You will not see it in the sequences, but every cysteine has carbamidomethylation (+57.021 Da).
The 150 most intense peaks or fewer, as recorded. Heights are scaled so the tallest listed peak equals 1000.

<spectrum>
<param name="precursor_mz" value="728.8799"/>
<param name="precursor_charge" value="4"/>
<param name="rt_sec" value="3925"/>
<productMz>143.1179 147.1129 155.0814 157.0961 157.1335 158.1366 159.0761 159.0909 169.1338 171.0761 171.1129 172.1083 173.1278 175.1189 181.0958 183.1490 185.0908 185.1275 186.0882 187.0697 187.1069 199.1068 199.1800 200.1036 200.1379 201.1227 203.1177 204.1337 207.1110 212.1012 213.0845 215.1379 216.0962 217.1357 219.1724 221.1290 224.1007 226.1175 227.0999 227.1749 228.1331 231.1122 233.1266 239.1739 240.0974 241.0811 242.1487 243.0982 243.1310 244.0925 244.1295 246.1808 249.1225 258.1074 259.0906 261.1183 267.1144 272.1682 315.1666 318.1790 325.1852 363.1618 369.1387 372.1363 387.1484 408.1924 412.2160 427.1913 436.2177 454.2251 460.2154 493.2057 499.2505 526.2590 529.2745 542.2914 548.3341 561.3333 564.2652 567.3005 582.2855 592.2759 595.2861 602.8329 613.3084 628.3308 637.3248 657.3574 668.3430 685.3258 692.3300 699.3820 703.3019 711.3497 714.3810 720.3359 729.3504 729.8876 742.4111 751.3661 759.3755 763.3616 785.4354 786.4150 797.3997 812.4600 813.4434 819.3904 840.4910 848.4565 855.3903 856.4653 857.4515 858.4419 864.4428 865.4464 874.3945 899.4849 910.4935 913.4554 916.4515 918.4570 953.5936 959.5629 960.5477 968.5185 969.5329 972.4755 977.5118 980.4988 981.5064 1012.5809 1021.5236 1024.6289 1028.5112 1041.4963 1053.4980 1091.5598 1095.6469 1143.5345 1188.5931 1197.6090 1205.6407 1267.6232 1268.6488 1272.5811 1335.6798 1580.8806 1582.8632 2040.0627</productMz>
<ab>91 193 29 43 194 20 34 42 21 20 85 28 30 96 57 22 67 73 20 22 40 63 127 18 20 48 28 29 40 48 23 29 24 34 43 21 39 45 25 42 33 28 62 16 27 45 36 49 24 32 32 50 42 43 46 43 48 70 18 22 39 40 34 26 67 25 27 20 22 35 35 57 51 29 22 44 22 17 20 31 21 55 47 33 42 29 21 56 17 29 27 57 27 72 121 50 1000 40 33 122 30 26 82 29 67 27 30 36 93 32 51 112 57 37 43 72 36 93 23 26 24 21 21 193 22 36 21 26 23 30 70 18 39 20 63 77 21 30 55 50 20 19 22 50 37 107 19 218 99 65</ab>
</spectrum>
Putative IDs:
* GGPGSAVSPYPTFNPSSDVAALHK(+14.02)AIMVK: doubtful
Precursor neutral mass: 2911.490 Da
Explained peaks: y1+ 147.1129 | y2+ 246.1808 | y5+ 561.3333 | y8+ 953.5936 | y9+ 1024.6289 | y10+ 1095.6469 | y10++ 548.3341 | y14++ 742.4111 | y15+ 1580.8806 | y19+ 2040.0627 | b3+ 212.1012 | b6+ 427.1913 | b7+ 526.2590 | b26++ 1268.6488 | b8-H2O+ 595.2861 | b9-H2O+ 692.3300 | b10-H2O+ 855.3903 | b12-H2O+ 1053.4980

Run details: The material is from Homo sapiens. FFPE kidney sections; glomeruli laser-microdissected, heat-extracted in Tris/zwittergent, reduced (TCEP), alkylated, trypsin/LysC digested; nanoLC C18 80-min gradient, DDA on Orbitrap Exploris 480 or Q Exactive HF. Sample conditions: material: laser-microdissected glomeruli (FFPE kidney biopsy); clinical group: C3 glomerulonephritis. enzyme=trypsin.